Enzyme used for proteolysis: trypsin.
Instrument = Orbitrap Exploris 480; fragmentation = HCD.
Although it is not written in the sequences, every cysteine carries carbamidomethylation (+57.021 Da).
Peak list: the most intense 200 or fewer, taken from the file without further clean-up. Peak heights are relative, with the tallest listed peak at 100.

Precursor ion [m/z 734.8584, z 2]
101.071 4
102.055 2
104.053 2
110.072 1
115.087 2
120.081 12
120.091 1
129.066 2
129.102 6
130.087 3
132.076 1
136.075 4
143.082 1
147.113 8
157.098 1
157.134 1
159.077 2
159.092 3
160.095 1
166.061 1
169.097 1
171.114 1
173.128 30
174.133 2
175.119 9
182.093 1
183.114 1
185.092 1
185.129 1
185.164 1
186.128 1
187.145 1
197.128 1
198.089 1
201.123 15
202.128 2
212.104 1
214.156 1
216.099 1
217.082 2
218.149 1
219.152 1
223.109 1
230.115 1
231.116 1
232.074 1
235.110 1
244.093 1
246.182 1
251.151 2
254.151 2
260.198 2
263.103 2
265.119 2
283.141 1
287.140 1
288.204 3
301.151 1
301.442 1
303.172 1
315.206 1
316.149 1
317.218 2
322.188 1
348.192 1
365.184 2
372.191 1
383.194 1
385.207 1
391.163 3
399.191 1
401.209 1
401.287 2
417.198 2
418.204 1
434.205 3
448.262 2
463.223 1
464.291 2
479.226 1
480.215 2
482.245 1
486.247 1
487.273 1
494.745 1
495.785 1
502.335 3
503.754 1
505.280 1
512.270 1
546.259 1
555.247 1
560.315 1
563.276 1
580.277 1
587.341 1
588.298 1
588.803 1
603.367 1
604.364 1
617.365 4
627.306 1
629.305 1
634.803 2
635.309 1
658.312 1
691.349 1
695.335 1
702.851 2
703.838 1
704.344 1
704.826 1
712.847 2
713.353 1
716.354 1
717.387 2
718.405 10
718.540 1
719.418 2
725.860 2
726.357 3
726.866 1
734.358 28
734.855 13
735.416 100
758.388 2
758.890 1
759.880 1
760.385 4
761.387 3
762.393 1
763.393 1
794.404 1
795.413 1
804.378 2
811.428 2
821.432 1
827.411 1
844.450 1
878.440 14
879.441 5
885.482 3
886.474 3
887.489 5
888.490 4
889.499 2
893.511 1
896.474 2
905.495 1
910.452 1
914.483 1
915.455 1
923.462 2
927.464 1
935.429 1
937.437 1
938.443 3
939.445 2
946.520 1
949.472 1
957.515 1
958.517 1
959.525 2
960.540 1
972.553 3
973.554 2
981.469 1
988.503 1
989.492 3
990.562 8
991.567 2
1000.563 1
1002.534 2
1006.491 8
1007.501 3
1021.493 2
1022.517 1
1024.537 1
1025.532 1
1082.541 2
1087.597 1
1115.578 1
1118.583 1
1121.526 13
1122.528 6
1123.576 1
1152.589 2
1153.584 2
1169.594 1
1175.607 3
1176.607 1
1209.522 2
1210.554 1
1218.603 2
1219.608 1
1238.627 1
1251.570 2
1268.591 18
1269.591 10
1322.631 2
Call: TVFDQCTDTIIR (confidence 0.99)
Formula: C62H101N17O22S
Theoretical neutral mass: 1467.7028 Da
Mass error: -0.4 ppm
Backbone bonds with an ion: 10 of 11
Observed mass: 1467.702 Da
Order not shown by the fragments: T1-V2
Ions assigned:
| m/z | ion |
|---|---|
| 101.071 | immonium Q |
| 120.081 | immonium F |
| 173.128 | a2 |
| 174.133 | a2 iso1 |
| 175.119 | y1 |
| 183.114 | b2-H2O |
| 201.123 | b2 |
| 202.128 | b2 iso1 |
| 216.099 | DQ-CO internal |
| 217.082 | TD internal |
| 235.110 | FD-CO internal |
| 244.093 | DQ internal |
| 263.103 | FD internal |
| 288.204 | y2 |
| 348.192 | b3 |
| 391.163 | FDQ internal |
| 401.287 | y3 |
| 463.223 | b4 |
| 494.745 | y8-H2O(2+) |
| 502.335 | y4 |
| 503.754 | y8(2+) |
| 617.365 | y5 |
| 634.803 | y10(2+) |
| 635.309 | y10(2+) iso1 |
| 718.405 | y6 |
| 725.860 | prec-H2O(2+) |
| 726.357 | prec-NH3(2+) |
| 734.855 | prec(2+) |
| 878.440 | y7 |
| 879.441 | y7 iso1 |
| 988.503 | y8-H2O |
| 1006.491 | y8 |
| 1007.501 | y8 iso1 |
| 1121.526 | y9 |
| 1122.528 | y9 iso1 |
| 1251.570 | y10-NH3 |
| 1268.591 | y10 |
| 1269.591 | y10 iso1 |